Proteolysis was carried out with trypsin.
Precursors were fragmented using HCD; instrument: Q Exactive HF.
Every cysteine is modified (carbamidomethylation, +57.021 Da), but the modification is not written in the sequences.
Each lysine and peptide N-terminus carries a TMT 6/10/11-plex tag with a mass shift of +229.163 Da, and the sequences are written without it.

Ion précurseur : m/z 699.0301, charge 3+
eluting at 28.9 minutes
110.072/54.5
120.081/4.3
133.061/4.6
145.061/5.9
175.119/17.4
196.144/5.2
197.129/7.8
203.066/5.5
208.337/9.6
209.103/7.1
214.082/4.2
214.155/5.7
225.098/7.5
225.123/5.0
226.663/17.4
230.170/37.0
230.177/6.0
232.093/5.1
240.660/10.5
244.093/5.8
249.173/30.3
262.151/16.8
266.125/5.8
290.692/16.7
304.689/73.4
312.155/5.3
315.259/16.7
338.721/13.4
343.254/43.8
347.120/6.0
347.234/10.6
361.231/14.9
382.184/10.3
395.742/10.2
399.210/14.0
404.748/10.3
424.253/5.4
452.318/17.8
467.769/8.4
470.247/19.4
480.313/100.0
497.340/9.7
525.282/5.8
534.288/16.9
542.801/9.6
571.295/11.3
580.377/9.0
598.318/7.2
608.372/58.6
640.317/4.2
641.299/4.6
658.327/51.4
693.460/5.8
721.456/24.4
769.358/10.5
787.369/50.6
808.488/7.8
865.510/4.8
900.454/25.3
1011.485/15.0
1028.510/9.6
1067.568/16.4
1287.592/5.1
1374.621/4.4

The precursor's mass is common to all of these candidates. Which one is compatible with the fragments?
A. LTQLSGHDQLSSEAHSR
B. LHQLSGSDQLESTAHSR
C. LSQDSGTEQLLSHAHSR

Answer: B, LHQLSGSDQLESTAHSR. Matched ions (b and y): 5 for A, 24 for B and 6 for C.

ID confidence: almost certain, 99%
Fragment ions:
110.072	imm(H)
145.061	int SG
175.119	y1
203.066	int SD
209.103	int AH
214.082	int SGS-H2O
225.098	int HS
230.170	tag ion
232.093	int SGS
240.660	b2^2
244.093	int DQ
262.151	y2
266.125	int HQ
304.689	b3^2
315.259	a1
343.254	b1
347.120	int SGSD
361.231	b4^2
382.184	y3-NH3
395.742	b5-H2O^2
399.210	y3
404.748	b5^2
424.253	b6-H2O^2
452.318	a2
467.769	b7-H2O^2
470.247	y4
480.313	b2
525.282	b8-H2O^2
534.288	b8^2
571.295	y5
580.377	a3
598.318	b9^2
608.372	b3
640.317	y6-H2O
641.299	y6-NH3
658.327	y6
693.460	a4
721.456	b4
769.358	y7-H2O
787.369	y7
808.488	b5
865.510	b6
900.454	y8
1011.485	y9-NH3
1028.510	y9
1067.568	b8
1287.592	y12
1374.621	y13